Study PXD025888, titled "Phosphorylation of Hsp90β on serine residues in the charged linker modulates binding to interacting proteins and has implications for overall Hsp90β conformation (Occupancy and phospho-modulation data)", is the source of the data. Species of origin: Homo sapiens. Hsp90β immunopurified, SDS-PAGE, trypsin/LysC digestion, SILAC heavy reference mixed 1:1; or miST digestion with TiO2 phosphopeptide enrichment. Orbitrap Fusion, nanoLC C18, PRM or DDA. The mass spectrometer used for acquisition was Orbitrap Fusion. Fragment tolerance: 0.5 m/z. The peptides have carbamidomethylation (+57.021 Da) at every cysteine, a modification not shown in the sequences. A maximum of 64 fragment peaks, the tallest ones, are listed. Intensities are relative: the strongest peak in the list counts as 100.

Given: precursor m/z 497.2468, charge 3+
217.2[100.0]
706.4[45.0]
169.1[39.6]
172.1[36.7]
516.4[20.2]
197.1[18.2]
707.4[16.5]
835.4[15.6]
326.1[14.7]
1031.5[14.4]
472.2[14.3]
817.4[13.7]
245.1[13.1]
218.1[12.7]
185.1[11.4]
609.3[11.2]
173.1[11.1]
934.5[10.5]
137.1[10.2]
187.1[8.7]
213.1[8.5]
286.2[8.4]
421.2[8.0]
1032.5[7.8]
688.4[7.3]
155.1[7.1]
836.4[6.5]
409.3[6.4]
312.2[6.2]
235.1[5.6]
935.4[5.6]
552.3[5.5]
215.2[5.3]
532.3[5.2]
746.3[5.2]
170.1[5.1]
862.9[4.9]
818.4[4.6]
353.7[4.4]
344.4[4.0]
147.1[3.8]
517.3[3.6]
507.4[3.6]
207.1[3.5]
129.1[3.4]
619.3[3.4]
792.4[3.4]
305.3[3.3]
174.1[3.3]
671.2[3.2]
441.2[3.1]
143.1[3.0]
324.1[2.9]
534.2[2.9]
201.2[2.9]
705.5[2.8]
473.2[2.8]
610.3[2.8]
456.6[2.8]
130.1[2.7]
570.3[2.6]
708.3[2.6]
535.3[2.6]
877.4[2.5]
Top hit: MIVDPVEPHGEMK[+8.0142]
Posterior probability: 99%
Modifications: a heavy SILAC label on K13 | Calculated monoisotopic mass: 1488.7196 Da | Error: -0.7 ppm | Explained intensity: 56% | Source protein: Transcription intermediary factor 1-beta (TRIM28, Q13263) | Residues: 378-390 | Neutral mass: 1488.719 Da
Peak labels:
* 155.1 = y1
* 286.2 = y2
* 472.2 = y4
* 609.3 = y5
* 305.3 = y5²⁺
* 706.4 = y6
* 353.7 = y6²⁺
* 835.4 = y7
* 934.5 = y8
* 1031.5 = y9
* 516.4 = y9²⁺
* 245.1 = b2
* 137.1 = y1-H2O
* 688.4 = y6-H2O
* 817.4 = y7-H2O
* 326.1 = b3-H2O
* 217.2 = a2
* 473.2 = y4 M+1
* 610.3 = y5 M+1
* 707.4 = y6 M+1
* 836.4 = y7 M+1
* 935.4 = y8 M+1
* 1032.5 = y9 M+1